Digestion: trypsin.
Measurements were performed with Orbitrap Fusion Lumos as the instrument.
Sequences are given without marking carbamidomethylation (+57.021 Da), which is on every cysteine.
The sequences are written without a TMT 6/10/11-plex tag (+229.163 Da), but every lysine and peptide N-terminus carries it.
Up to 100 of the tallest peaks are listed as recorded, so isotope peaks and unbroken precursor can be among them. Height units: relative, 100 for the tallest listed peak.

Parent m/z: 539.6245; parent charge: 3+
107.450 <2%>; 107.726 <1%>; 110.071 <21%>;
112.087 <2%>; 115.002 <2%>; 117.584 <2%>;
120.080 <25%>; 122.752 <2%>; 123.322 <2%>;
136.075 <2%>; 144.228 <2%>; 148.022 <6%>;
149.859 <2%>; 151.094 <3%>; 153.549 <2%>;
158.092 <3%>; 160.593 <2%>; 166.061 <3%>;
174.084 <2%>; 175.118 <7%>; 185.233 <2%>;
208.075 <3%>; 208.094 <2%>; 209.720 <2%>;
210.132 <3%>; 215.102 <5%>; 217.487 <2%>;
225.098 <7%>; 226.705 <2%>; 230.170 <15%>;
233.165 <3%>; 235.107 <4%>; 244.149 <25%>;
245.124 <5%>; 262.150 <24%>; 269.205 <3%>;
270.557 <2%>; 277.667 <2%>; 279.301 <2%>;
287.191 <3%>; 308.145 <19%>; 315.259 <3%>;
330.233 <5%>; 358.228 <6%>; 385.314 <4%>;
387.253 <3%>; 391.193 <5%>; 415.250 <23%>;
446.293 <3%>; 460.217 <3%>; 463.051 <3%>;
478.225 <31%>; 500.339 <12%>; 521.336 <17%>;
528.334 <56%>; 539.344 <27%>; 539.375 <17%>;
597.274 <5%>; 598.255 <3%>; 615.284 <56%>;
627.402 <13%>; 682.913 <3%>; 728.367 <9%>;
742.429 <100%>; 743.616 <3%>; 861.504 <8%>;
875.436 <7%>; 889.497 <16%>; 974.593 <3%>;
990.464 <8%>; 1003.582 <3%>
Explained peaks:
- 175.118: y1 +R
- 262.150: y2 +S
- 391.193: y3 +E
- 478.225: y4 +S
- 615.284: y5 +H
- 308.145: y5++
- 728.367: y6 +I
- 875.436: y7 +F
- 990.464: y8 +D
- 287.191: b1 +G
- 358.228: b2 +A
- 415.250: b3 +G
- 528.334: b4 +L
- 627.402: b5 +V
- 742.429: b6 +D
- 889.497: b7 +F
- 158.092: y1-NH3
- 245.124: y2-NH3
- 460.217: y4-H2O
- 597.274: y5-H2O
- 598.255: y5-NH3
- 330.233: a2
- 387.253: a3
- 500.339: a4
- 861.504: a7
- 215.102: internal VD
- 225.098: internal HS
- 110.071: immonium H
- 112.087: immonium R-NH3
- 120.080: immonium F
- 230.170: intact tag
Possible peptides:
1. GAGLVDFIHSESR - 0.99
Theoretical neutral mass: 1615.8521 Da | Precursor mass error: -0.3 ppm | Matched intensity: 74% | Observed mass: 1615.852 Da